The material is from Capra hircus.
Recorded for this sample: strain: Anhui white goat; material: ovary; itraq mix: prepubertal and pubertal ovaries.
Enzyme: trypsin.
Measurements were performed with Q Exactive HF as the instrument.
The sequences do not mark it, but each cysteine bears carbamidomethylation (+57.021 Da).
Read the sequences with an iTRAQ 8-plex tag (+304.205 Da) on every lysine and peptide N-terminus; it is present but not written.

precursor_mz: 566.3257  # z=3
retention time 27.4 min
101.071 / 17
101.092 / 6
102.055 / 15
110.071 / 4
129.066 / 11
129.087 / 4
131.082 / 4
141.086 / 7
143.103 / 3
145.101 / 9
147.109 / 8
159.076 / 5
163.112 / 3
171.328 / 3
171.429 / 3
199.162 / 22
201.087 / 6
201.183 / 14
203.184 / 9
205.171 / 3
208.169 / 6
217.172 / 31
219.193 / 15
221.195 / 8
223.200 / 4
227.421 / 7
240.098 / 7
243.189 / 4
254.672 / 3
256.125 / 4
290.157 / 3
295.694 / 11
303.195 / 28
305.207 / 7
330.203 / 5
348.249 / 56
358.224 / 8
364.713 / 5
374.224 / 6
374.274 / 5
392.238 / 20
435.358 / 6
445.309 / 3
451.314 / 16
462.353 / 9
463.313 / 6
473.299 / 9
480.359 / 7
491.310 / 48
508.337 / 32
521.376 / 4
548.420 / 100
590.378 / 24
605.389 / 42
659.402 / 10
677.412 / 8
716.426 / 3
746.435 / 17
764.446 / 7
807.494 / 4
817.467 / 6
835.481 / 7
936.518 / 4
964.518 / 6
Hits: {"SVVSSAEQPGK": "secure"}
Molecular formula: C59[13C]14H125N19[15N]2O24
Theoretical neutral mass: 1695.9617 Da
Mass error: -3.8 ppm
Matched intensity: 42%
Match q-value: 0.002
Residues the ladder does not order: none
Assigned peaks: Q immonium = 101.07; E immonium = 102.06; y2 2+ = 254.67; y3 2+ = 303.20; b1 = 392.24; y1 = 451.31; a2 = 463.31; b2-H2O = 473.30; b2 = 491.31; y2 = 508.34; b3 = 590.38; y3 = 605.39; b4-H2O = 659.40; b4 = 677.41; y4-NH3 = 716.43; b5-H2O = 746.44; b5 = 764.45; b6-H2O = 817.47; b6 = 835.48; b7 = 964.52